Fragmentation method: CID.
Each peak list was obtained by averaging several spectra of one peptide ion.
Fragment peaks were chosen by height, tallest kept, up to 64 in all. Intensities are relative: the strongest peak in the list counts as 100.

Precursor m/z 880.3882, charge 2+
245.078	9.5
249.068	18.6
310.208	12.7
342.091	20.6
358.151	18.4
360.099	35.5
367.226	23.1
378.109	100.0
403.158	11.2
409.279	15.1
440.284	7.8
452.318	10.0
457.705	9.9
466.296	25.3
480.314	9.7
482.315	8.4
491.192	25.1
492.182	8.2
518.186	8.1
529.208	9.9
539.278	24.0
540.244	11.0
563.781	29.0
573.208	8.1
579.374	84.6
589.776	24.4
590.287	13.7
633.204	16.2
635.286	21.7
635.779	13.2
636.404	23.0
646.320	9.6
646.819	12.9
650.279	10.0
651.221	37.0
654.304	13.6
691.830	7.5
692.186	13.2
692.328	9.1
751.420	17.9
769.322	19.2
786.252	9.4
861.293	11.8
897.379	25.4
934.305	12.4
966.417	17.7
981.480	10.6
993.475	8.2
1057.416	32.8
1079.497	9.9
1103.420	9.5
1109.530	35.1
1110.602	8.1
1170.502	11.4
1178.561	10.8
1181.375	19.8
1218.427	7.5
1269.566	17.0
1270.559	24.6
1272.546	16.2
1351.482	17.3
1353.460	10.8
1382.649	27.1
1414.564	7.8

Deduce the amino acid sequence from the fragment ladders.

Precursor m/z = 880.3882, charge = 2+, neutral mass = 1758.762 Da.

y ladder, starting at 19.018 for water plus a proton, read from the C-terminus:
y2 249.068: +230.050 = possibly D + D
y3 378.109: +129.041 = E
y4 491.192: +113.083 = L/I
y 651.221: +160.029 = a gap that may be C + G (this step gives no order)
y 1181.375: +530.154 = an unresolved gap
y 1351.482: +170.107 = a gap that may be A + V, or G + L/I (this step gives no order)
Beyond the last y ion, up to the whole peptide (MH+): 408.29 = an unresolved gap

Take a proton (1.007) as the start and read the b series from the N-terminus:
b 310.208: +309.201 = an unresolved gap
b 409.279: +99.071 = V
b 466.296: +57.017 = G
b 579.374: +113.078 = L/I
b 636.404: +57.030 = G
b 751.420: +115.016 = D
b 981.480: +230.060 = possibly D + D
b 1109.530: +128.050 = Q
b 1269.566: +160.036 = a gap that may be C + G (this step gives no order)
b 1382.649: +113.083 = L/I
MH+ - H2O - last b ion: 359.11 = an unresolved gap

That gives <gap 309.201>VGLGD<gap 230.060>Q<gap 160.036>LE<gap 230.050>; these steps do not settle the rest. L = Leu or Ile.

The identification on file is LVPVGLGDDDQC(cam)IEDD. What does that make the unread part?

LVP weighs 309.205, for the gap of 309.201.
DD weighs 230.054, for the gap of 230.060.
C(cam) weighs 160.031, for the gap of 160.036.
DD weighs 230.054, for the gap of 230.050.
The peptide's calculated mass is 1758.762 Da.

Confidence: high
Fragment assignments: 378.109: y3, 579.374: b6, 651.221: y5, 360.099: y3-H2O, 1109.530: b11, 1382.649: b13, 466.296: b5, 491.192: y4, 1270.559: b12 13C, 539.278: int PVGLGD, 367.226: int PVGL, 636.404: b7, 1181.375: y10, 249.068: y2, 358.151: int IED, 751.420: b8, 1351.482: y12, 1269.566: b12, 633.204: y5-H2O, 409.279: b4, 310.208: b3, 403.158: int C(cam)IE, 981.480: b10, 245.078: int ED, 518.186: int C(cam)IED